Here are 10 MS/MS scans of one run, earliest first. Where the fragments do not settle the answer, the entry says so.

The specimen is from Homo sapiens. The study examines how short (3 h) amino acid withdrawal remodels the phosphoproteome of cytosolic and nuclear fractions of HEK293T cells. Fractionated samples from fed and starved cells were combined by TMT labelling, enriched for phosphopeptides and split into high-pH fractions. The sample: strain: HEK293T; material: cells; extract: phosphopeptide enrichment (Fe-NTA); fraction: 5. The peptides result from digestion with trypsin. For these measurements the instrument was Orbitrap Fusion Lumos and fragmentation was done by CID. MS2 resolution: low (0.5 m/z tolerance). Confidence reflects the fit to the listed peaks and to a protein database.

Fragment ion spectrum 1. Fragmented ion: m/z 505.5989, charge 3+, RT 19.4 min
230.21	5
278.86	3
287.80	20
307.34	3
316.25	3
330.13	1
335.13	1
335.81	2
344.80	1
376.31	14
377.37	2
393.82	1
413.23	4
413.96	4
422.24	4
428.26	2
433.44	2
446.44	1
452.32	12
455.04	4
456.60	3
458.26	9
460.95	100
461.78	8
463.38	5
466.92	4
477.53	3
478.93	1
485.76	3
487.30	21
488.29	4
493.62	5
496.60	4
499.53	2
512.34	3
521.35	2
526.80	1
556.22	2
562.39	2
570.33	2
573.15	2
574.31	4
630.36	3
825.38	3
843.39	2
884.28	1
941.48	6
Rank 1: (+229.16)-ELTSS(+79.97)GGPTK(+229.16) - 60% / (+229.16)-ELTS(+79.97)SGGPTK(+229.16) - 35%
Protein: Nucleoporin SEH1 (SEH1L, Q96EE3); Taxon: Homo sapiens; Observed mass: 1513.775 Da
Fragment ions for the first candidate:
287.80  y3++
316.25  y4++
376.31  y1
377.37  y1 M+1
422.24  b7-H3PO4++
428.26  y6++
477.53  y2
574.31  y3
843.39  b7-H3PO4
941.48  b7

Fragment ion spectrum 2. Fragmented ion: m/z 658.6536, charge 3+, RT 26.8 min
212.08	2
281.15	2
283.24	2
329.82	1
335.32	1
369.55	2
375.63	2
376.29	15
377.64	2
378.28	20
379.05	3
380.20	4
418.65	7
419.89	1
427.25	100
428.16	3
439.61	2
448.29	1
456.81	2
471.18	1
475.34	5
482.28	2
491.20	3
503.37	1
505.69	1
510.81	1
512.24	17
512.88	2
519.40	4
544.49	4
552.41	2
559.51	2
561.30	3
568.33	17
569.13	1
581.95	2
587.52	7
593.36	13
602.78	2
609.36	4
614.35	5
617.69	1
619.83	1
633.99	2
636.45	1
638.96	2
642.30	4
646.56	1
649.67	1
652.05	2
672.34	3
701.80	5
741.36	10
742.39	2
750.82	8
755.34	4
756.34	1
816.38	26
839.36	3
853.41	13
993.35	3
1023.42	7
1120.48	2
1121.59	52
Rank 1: (+229.16)-LGASNS(+79.97)PGQPNS(+79.97)VK(+229.16) - 95%
Modifications: a TMT 6/10/11-plex tag on the N-terminus, phosphorylation on S6, phosphorylation on S12 and a TMT 6/10/11-plex tag on K14; Protein: RNA-binding protein 25 (RBM25, P49756); Taxon: Homo sapiens; Observed mass: 1972.939 Da; Order taken from the database: G2-N5, P7-G8, P10-N11
Fragment ions:
376.29  y1
378.28  y5-H3PO4++
427.25  y5++
475.34  y2
491.20  y6++
512.24  b9-H3PO4++
519.40  y8-H3PO4++
544.49  y3-H3PO4
552.41  b9-H2O++
568.33  y8++
602.78  y9-H3PO4++
642.30  y3
672.34  b5
741.36  b6-H3PO4 or b12-H2O++
755.34  y5-H3PO4
816.38  y13++
839.36  b6
853.41  y5
993.35  b8
1120.48  b10-H3PO4
1121.59  b9

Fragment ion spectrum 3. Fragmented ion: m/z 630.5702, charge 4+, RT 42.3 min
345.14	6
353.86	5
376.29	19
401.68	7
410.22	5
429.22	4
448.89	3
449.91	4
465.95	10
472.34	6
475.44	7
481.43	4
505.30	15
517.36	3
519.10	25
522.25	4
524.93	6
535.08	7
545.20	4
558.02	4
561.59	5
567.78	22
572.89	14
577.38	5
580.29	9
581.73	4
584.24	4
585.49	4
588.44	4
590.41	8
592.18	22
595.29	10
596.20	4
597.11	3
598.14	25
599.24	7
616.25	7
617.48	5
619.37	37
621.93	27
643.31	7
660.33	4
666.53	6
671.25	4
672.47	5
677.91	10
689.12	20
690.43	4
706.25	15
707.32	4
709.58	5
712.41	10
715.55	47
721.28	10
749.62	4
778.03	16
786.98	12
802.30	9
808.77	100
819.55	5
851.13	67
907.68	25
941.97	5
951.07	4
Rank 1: (+229.16)-DGDK(+229.16)S(+79.97)PM(+15.99)SSLQISNEK(+229.16) - 85% / (+229.16)-DGDK(+229.16)SPM(+15.99)S(+79.97)SLQISNEK(+229.16) - 5% / (+229.16)-DGDK(+229.16)SPM(+15.99)SS(+79.97)LQISNEK(+229.16) - 5%
Modifications: a TMT 6/10/11-plex tag on the N-terminus, a TMT 6/10/11-plex tag on K4, phosphorylation on S5, oxidation on M7 and a TMT 6/10/11-plex tag on K16; Protein: Death domain-associated protein 6 (DAXX, Q9UER7); Taxon: Homo sapiens; Observed mass: 2518.252 Da; Order taken from the database: G2-D3, K4-L10
Fragment ions for the first candidate:
345.14  b1
376.29  y1
472.34  b5-H3PO4++
505.30  y2
517.36  b3
619.37  y3
677.91  b8-H2O++
706.25  y4
707.32  y4 M+1
721.28  b9-H2O++
778.03  b10-H2O++
786.98  b10++
802.30  b11-H3PO4++ or y5-NH3
819.55  y5
851.13  b11++
907.68  b12++

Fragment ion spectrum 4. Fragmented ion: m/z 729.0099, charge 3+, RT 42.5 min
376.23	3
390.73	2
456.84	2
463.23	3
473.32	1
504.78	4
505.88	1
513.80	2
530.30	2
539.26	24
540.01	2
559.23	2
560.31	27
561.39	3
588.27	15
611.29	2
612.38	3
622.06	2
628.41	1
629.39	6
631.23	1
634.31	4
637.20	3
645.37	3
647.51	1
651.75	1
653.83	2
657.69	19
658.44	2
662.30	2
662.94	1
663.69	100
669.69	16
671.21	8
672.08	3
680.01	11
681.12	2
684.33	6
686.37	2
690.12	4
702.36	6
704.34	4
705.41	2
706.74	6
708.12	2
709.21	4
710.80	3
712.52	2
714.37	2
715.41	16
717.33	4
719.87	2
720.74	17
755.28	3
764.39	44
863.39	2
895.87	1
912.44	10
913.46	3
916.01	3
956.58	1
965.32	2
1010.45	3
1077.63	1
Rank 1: (+229.16)-FMEQSRS(+79.97)PSVS(+79.97)PSK(+229.16) - 75% / (+229.16)-FMEQSRS(+79.97)PS(+79.97)VSPSK(+229.16) - 25%
Protein: Syndetin (VPS50, Q96JG6); Taxon: Homo sapiens; Observed mass: 2184.008 Da
Fragment ions for the first candidate:
376.23  y1
463.23  y2
504.78  b6++
539.26  b7-H3PO4++
560.31  y3
561.39  y3 M+1
588.27  b7++
629.39  y4-H3PO4
637.20  b3
671.21  b9-H2O++
680.01  b9++
710.80  y10++
720.74  b10-H2O++
764.39  b11-H3PO4++
912.44  y7-H3PO4
1010.45  y7

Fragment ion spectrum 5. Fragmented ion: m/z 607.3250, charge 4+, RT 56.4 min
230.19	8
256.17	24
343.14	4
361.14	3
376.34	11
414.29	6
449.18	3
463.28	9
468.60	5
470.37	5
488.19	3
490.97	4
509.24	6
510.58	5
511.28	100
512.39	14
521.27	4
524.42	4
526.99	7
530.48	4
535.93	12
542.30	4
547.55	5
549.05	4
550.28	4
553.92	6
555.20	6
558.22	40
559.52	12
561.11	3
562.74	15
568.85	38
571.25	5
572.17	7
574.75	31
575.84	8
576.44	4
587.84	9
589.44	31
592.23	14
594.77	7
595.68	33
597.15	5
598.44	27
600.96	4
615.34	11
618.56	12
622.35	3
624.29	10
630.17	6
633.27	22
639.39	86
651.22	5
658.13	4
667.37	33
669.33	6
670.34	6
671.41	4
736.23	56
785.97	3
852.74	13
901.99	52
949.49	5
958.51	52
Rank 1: (+229.16)-AGQEPS(+79.97)PK(+229.16)PGTDVIPAAPR - 98%
Modifications: a TMT 6/10/11-plex tag on the N-terminus, phosphorylation on S6 and a TMT 6/10/11-plex tag on K8; Protein: FLYWCH-type zinc finger-containing protein 1 (FLYWCH1, Q4VC44); Taxon: Homo sapiens; Observed mass: 2425.271 Da; Order taken from the database: A1-E4, P5-G10, T11-D12, A17-R19
Fragment ions:
256.17  y5++
343.14  y3
414.29  y4
470.37  y9++
511.28  y5
512.39  y5 M+1
615.34  b4
618.56  b8-H3PO4++
624.29  y6
667.37  b8++ or b9-H3PO4++
852.74  b12++
901.99  b13++

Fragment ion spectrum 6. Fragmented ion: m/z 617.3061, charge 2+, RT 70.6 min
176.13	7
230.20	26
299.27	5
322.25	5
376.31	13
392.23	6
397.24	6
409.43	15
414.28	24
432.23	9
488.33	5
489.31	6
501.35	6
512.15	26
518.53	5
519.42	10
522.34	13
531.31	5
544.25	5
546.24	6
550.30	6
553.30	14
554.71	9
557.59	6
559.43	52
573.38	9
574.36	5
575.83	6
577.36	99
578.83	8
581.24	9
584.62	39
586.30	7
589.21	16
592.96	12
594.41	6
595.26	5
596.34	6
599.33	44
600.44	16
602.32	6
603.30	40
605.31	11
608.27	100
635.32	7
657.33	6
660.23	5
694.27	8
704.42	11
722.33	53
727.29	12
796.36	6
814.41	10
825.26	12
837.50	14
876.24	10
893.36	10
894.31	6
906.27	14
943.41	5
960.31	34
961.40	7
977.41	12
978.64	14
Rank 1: (+229.16)-S(+79.97)DSLLSFR - 99%
Modifications: a TMT 6/10/11-plex tag on the N-terminus and phosphorylation on S1; Protein: Cdc42 effector protein 1 (CDC42EP1, Q00587); Taxon: Homo sapiens; Observed mass: 1232.598 Da; Order taken from the database: F7-R8
Fragment ions:
322.25  y2
392.23  y3-NH3
397.24  b1
409.43  y3
414.28  b2-H3PO4
501.35  b3-H3PO4
512.15  b2
522.34  y4
581.24  b3-H2O
599.33  b3
600.44  b3 M+1
608.27  precursor-H2O++
635.32  y5
694.27  b4-H2O
704.42  y6-H2O
722.33  y6
727.29  b5-H3PO4
814.41  b6-H3PO4
825.26  b5
837.50  y7

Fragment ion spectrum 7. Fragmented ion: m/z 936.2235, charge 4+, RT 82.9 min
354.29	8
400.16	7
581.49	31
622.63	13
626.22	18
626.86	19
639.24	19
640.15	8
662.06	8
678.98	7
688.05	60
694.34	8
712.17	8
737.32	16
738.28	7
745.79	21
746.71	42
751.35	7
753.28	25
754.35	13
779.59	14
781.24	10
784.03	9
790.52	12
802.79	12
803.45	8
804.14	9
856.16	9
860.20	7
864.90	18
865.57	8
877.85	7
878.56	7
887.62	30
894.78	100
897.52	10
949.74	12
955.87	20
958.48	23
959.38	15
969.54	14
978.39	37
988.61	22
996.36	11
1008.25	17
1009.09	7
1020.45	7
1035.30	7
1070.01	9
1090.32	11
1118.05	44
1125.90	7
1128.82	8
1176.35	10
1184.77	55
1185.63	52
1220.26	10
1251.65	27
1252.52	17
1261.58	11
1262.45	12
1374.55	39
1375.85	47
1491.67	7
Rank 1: (+229.16)-QT(+79.97)PTPPTTQLPQQVQPSLPAAPSADQPQQQPR - 55% / (+229.16)-QTPT(+79.97)PPTTQLPQQVQPSLPAAPSADQPQQQPR - 25% / (+229.16)-QTPTPPT(+79.97)TQLPQQVQPSLPAAPSADQPQQQPR - 5%
Protein: Histone acetyltransferase p300 (EP300, Q09472); Taxon: Homo sapiens; Observed mass: 3740.865 Da
Fragment ions for the first candidate:
400.16  y3
626.22  y11++
639.24  b4-H3PO4 or y5-NH3
662.06  y12++
688.05  b10++
737.32  b4
738.28  b4 M+1
745.79  y14++
753.28  y6
754.35  y6 M+1
894.78  y17++
958.48  y18++
978.39  y8-H2O or b15++
996.36  y8
1008.25  y19++
1070.01  b17++
1125.90  b19-H3PO4++
1184.77  y22++
1251.65  y11
1252.52  y11 M+1
1261.58  b9
1374.55  b10

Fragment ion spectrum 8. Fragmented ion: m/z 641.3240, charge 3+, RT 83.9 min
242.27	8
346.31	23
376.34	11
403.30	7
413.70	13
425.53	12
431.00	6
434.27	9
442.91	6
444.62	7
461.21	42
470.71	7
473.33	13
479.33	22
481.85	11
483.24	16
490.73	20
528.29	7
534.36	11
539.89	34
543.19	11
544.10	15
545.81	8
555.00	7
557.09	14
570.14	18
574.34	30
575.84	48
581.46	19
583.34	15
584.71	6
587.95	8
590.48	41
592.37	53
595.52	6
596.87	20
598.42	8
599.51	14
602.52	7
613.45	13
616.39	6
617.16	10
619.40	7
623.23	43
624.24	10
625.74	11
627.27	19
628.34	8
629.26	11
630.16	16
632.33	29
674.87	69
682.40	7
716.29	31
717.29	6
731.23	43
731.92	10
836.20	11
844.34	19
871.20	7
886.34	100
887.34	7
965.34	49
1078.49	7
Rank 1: (+229.16)-ALSS(+79.97)PAELQAAIDGNR - 60% / (+229.16)-ALS(+79.97)SPAELQAAIDGNR - 40%
Protein: AT-rich interactive domain-containing protein 3B (ARID3B, Q8IVW6); Taxon: Homo sapiens; Observed mass: 1920.950 Da
Fragment ions for the first candidate:
346.31  y3
461.21  y4
473.33  a3
479.33  y9++
483.24  b3-H2O or b7++
490.73  b8-H3PO4++
539.89  b8++
544.10  y10++
555.00  b9-H3PO4++
574.34  y5
590.48  b10-H3PO4++
625.74  b11-H3PO4++
627.27  y6-H2O
674.87  b11++
682.40  b12-H3PO4++
716.29  y7
717.29  y7 M+1
731.23  b12++
836.20  b6
844.34  y8
965.34  b7
1078.49  b8

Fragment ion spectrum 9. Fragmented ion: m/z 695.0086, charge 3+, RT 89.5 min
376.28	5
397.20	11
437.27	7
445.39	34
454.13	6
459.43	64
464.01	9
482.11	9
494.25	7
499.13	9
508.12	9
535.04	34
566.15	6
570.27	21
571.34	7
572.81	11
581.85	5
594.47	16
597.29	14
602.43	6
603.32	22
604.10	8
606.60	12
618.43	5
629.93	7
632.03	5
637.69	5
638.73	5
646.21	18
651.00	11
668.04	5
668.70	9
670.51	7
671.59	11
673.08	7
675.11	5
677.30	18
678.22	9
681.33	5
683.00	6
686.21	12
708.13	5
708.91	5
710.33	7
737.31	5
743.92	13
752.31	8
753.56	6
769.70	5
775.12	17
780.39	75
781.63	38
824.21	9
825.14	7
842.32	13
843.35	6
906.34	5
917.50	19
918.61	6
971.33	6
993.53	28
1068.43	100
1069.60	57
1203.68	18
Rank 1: (+229.16)-S(+79.97)LSAPLHPEFEEVYR - 65% / (+229.16)-SLS(+79.97)APLHPEFEEVYR - 30%
Protein: Coiled-coil domain-containing protein 92 (CCDC92, Q53HC0); Taxon: Homo sapiens; Observed mass: 2082.004 Da
Fragment ions for the first candidate:
397.20  b1
437.27  y3
459.43  b7-H3PO4++
482.11  a2
508.12  b8-H3PO4++ or b7++
535.04  y8++
566.15  y4
570.27  b4-H3PO4
571.34  b4-H3PO4 M+1
572.81  b9-H3PO4++
594.47  y9-H2O++
597.29  b3
603.32  y9++
646.21  b10-H3PO4++
651.00  y10-H2O++
677.30  y5-H2O
678.22  y5-H2O M+1
710.33  b11-H3PO4++
743.92  y12++
775.12  b12-H3PO4++
780.39  b6-H3PO4
842.32  y6
843.35  y6 M+1
917.50  b7-H3PO4
918.61  b7-H3PO4 M+1
971.33  y7
1068.43  y8
1069.60  y8 M+1

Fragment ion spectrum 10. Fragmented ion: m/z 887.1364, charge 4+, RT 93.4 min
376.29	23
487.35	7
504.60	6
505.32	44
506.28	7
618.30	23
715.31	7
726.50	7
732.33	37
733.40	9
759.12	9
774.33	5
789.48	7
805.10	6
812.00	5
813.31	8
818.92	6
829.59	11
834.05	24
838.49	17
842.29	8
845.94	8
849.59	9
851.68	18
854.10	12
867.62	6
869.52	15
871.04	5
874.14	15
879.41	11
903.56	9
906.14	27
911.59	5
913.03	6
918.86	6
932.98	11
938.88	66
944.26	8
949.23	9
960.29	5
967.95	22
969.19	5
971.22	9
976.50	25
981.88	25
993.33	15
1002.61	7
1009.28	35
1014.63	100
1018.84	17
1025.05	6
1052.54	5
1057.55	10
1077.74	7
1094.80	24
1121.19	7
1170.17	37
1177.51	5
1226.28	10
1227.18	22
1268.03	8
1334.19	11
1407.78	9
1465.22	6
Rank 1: (+229.16)-M(+15.99)ADHLEGLS(+79.97)S(+79.97)DDEETSTDITNFNLEK(+229.16) - 98%
Modifications: a TMT 6/10/11-plex tag on the N-terminus, oxidation on M1, phosphorylation on S9, phosphorylation on S10 and a TMT 6/10/11-plex tag on K26; Protein: PAX3- and PAX7-binding protein 1 (PAXBP1, Q9Y5B6); Taxon: Homo sapiens; Observed mass: 3544.516 Da; Order taken from the database: M1-L5, E6-E13, S16-D18, T20-N21
Fragment ions:
376.29  y1
487.35  y2-H2O
505.32  y2
506.28  y2 M+1
618.30  y3
715.31  y4-NH3
732.33  y4
733.40  y4 M+1
813.31  b5
871.04  y13++
879.41  y5
903.56  b13++
918.86  b14-H3PO4++
967.95  b14++
976.50  y6-NH3
993.33  y6 or y15++
1009.28  b15-H2O++
1018.84  b15++
1094.80  y7
1121.19  b18-H3PO4++
1170.17  b18++
1177.51  b19-H3PO4++
1226.28  b19++
1268.03  b20-H2O++
1334.19  b21++
1407.78  b22++